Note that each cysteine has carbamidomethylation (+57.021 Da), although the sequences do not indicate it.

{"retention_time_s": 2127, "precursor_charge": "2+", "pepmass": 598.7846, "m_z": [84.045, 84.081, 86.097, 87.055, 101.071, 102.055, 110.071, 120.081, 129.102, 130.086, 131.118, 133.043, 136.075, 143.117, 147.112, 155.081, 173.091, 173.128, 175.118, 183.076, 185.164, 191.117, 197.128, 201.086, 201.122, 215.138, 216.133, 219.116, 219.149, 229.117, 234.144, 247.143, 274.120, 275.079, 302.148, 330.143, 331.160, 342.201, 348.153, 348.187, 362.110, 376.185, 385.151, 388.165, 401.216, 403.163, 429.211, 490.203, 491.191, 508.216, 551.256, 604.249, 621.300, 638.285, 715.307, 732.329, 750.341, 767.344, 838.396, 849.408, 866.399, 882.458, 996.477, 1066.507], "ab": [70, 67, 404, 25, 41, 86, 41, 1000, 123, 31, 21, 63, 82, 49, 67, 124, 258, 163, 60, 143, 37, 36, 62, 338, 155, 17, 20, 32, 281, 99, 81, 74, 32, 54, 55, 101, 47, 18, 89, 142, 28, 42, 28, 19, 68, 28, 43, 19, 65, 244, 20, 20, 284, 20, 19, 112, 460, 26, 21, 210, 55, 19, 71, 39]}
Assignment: EAFVELCNSK
How sure: high, 99%
Other possibilities: nothing close
Formula: C51H81N13O18S
Theoretical neutral mass: 1195.5543 Da
Precursor error: +0.3 ppm
Share of listed intensity explained: 84%
Cleavages seen: 8 of 9
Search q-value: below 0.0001
Source protein: Geranylgeranyl diphosphate reductase, chloroplastic (PTTT1_LOCUS1495, A0A8J9T4A5)
Protein's organism: Phaeodactylum tricornutum
Neutral mass: 1195.555 Da
Peak annotations: 84.045 -> imm(E-H2O), 84.081 -> imm(K-NH3), 86.097 -> imm(L/I), 87.055 -> imm(N), 102.055 -> a1, 120.081 -> imm(F), 129.102 -> y1-H2O, 130.086 -> y1-NH3, 133.043 -> imm(C(cam)), 147.112 -> y1, 173.091 -> a2, 183.076 -> b2-H2O, 201.086 -> b2, 201.122 -> internal VE-CO, 216.133 -> y2-H2O, 219.149 -> internal FV-CO, 229.117 -> internal VE, 234.144 -> y2, 247.143 -> internal FV, 274.120 -> internal LC, 275.079 -> internal CN, 302.148 -> y5-H2O 2+, 330.143 -> b3-H2O, 331.160 -> y3-NH3, 342.201 -> internal VEL, 348.153 -> b3, 348.187 -> y3, 362.110 -> internal CNS, 376.185 -> internal FVE, 385.151 -> internal ELC-H2O, 388.165 -> internal LCN, 403.163 -> internal ELC, 429.211 -> b4-H2O, 490.203 -> y4-H2O, 491.191 -> y4-NH3, 508.216 -> y4, 621.300 -> y5, 732.329 -> y6-H2O, 750.341 -> y6, 849.408 -> y7, 996.477 -> y8

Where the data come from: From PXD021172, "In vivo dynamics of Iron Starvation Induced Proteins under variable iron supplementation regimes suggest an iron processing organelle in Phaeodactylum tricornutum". The sample analysed here came from Phaeodactylum tricornutum. Sample conditions: material: cells. Peptides were produced with trypsin as the protease. The experiment used Q Exactive Plus as its mass spectrometer.